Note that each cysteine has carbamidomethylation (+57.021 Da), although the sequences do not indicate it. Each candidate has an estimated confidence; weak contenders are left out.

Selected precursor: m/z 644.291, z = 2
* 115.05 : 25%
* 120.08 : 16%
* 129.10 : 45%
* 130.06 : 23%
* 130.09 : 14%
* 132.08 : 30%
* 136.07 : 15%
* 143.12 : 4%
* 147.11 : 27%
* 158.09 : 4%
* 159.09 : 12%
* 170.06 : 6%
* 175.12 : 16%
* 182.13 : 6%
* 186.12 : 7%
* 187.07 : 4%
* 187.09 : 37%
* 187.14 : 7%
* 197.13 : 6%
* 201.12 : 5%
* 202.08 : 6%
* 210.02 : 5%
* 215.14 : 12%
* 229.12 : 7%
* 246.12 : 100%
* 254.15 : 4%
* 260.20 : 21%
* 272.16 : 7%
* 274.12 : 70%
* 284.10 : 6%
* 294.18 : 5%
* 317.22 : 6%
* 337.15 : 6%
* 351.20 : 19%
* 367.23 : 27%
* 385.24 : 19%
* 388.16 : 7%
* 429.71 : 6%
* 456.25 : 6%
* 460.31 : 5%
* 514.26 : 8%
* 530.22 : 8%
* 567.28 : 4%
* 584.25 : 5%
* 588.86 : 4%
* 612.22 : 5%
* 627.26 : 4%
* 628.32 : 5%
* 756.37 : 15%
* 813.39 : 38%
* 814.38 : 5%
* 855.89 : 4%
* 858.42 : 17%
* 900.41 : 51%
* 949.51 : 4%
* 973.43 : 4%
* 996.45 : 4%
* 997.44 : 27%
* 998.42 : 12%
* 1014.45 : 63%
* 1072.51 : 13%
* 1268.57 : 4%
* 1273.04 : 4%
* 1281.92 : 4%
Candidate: SWNSGGANYGFK, probability 99%
Elemental formula: C58H78N16O18 | Calculated monoisotopic mass: 1286.5680 Da | Explained intensity: 59% | From protein: tRNA nuclease WapA (wapA, Q07833) | Measured neutral mass: 1286.567 Da | Order taken from the database: S1-W2, G6-A7
Fragment assignments: 115.05: internal GG, 120.08: Imm-F, 129.10: y1-H2O, 130.09: y1-NH3, 136.07: Imm-Y, 147.11: y1, 159.09: Imm-W, 202.08: internal NS, 246.12: a2, 274.12: b2, 294.18: y2, 351.20: y3, 388.16: b3, 514.26: y4, 628.32: y5, 756.37: y7, 813.39: y8, 900.41: y9, 996.45: y10-H2O, 997.44: y10-NH3, 1014.45: y10

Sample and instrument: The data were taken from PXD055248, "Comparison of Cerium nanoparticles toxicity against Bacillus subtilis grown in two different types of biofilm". Material from Bacillus subtilis was analysed. Recorded for this sample: strain: NCIB3610. Digestion was done with trypsin. The instrument in this experiment was Q Exactive.